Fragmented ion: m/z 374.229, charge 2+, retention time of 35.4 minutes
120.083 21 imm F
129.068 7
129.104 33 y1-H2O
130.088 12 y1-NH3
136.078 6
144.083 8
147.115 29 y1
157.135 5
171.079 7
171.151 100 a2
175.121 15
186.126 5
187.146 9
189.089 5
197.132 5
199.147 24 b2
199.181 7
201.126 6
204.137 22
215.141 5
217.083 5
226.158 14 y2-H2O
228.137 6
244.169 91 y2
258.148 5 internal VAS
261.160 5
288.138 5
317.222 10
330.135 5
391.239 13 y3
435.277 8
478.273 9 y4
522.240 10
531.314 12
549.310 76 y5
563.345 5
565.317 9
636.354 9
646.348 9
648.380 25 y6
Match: VVASFPK
Conf.: 0.99
Molecular formula: C36H58N8O9
Share of listed intensity explained: 68%
Bond coverage: 6 of 6
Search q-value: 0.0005
From protein: tRNA (guanine-N(7)-)-methyltransferase (trmB, A0A2R7ZZ66)
Position in protein: 207-213
Observed mass: 746.443 Da
Stretches of unproven order: none

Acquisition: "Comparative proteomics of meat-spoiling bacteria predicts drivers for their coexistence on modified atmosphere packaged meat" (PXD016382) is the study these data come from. Conditions of this sample: material: bacterial cells; medium: meat simulation medium; time: exponential growth phase. Cleaved with trypsin. Measured on Q Exactive HF-X (HCD).